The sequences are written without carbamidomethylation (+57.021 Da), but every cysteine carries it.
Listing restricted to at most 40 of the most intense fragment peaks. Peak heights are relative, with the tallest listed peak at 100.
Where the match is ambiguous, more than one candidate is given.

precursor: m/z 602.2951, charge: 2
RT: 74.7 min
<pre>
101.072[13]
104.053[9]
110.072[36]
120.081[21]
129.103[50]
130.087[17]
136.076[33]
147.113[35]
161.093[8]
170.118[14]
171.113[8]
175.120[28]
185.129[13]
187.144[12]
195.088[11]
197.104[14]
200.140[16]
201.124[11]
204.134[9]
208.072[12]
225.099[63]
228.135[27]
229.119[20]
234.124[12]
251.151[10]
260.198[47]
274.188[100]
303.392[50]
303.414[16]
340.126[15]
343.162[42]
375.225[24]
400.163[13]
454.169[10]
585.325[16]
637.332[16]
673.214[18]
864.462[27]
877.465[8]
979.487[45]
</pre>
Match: SHDNITFDVR [0.99]
Chemical formula: C51H78N16O18
Mass error: +6.3 ppm
Explained intensity: 44%
Bond coverage: 6 of 9
Protein match: Very long-chain-fatty-acid--CoA ligase bubblegum (bgm, Q9V3S9)
Protein positions: 242-251
Species: Drosophila melanogaster
Observed mass: 1202.576 Da
Cleavage: one end was not made by the enzyme
Order not fixed by the main ion series: S1-H2, T6-D8
Labelled peaks: y2 = 274.188; b2 = 225.099; y8 = 979.487; internal DNI = 343.162; imm H = 110.072; y1 = 175.120; y7 = 864.462; imm F = 120.081; y5 = 637.332; b3 = 340.126; a2 = 197.104; b4 = 454.169

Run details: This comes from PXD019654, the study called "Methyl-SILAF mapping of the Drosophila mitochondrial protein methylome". The sample originates from Drosophila melanogaster. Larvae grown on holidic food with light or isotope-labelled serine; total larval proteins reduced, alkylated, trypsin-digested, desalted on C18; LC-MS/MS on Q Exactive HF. Proteins were cut into peptides with trypsin. Fragmented using HCD.